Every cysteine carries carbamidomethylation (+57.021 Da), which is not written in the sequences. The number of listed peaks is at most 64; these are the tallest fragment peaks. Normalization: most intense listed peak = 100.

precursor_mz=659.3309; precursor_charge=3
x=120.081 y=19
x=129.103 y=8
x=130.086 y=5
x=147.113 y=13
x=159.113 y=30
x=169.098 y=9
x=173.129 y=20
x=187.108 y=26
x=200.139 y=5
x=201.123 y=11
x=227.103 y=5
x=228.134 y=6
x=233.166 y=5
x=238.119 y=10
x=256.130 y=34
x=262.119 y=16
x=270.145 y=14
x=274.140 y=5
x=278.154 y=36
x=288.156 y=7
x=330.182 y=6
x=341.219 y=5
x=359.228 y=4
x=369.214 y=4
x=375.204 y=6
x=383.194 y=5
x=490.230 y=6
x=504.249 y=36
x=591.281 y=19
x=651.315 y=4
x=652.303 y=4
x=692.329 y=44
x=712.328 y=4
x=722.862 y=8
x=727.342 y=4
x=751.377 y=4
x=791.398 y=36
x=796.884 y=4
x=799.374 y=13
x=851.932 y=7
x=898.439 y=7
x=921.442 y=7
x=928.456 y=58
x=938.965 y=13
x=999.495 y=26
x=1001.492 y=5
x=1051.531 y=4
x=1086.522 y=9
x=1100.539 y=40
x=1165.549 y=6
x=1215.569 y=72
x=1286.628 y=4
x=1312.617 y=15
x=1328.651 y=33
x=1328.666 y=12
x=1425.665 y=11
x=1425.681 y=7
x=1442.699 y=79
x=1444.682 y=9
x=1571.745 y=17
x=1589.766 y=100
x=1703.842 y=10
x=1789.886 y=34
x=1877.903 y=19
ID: VSSLFNLDTAHVTSPEMK, probability 99%
Modified residues: none | Molecular formula: C86H138N22O29S
Fragment matches: y1 (147.113) | y2 (278.154) | y4 (504.249) | y5 (591.281) | y6 (692.329) | y7 (791.398) | y8 (928.456) | y9 (999.495) | y10 (1100.539) | y11 (1215.569) | y12 (1328.651) | y13 (1442.699) | y14 (1589.766) | y15++ (851.932) | y16 (1789.886) | y17++ (938.965) | b2 (187.108) | b3 (274.140) | y1-H2O (129.103) | y1-NH3 (130.086) | y13-NH3 (1425.665) | y14-H2O (1571.745) | b2-H2O (169.098) | b3-H2O (256.130) | b4-H2O (369.214) | a2 (159.113) | internal SL-CO (173.129) | internal NL-CO (200.139) | internal SL (201.123) | internal PE (227.103) | internal NL (228.134) | internal FN (262.119) | internal SSL-H2O (270.145) | internal SSL (288.156) | internal LFN (375.204) | internal FNLD (490.230) | Imm-F (120.081)

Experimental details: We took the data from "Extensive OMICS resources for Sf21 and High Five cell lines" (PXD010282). The study's record names Spodoptera frugiperda and Trichoplusia ni. Experimental condition: strain: High Five; material: cells; extract: tryptic peptides, high pH reversed-phase prefractionated; method: MaxQuant Andromeda peak list, HCD FTMS. The protein sample was treated with trypsin for digestion. Note that fragments of known charge are reported as if singly charged.